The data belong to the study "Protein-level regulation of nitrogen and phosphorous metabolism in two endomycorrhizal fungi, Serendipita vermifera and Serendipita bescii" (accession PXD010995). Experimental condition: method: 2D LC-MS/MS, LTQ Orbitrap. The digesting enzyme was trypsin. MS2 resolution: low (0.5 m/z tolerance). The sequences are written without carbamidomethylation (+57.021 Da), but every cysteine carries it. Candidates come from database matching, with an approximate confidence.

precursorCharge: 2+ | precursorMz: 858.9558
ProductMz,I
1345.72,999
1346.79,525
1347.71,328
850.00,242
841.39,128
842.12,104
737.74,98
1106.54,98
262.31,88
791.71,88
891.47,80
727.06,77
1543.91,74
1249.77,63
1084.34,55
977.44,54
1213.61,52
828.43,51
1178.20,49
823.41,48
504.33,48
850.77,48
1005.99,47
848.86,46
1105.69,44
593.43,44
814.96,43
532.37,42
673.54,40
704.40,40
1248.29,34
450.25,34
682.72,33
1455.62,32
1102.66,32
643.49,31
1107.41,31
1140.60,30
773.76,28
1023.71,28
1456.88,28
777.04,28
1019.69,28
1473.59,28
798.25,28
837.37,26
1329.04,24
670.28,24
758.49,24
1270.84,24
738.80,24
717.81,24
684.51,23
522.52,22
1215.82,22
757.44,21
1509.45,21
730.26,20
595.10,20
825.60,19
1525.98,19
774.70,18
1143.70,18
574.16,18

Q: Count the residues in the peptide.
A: Residue count: 17.

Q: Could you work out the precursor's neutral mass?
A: A neutral mass of 1715.897 Da follows from (m/z − 1.00728) × 2.

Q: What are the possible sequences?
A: ATAKPAASEVSSILESR 99%

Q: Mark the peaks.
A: 262.31 (y(2)), 504.33 (y(4)), 704.40 (y(6)), 791.71 (y(7)), 1019.69 (y(9)), 1106.54 (y(10)), 1345.72 (y(13)), 673.54 (y(13)^2), 737.74 (y(14)^2), 1213.61 (b(13)), 1456.88 (y(14)-NH3), 522.52 (b(6)-H2O), 593.43 (b(7)-H2O), 850.00 (parent-H2O^2), 1107.41 (y(10) iso1), 1346.79 (y(13) iso1)

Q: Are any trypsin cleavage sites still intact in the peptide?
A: No site was missed.

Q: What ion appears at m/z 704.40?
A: m/z 704.40 is identified as y(6), representing the last 6 residues (SILESR), charge 1+.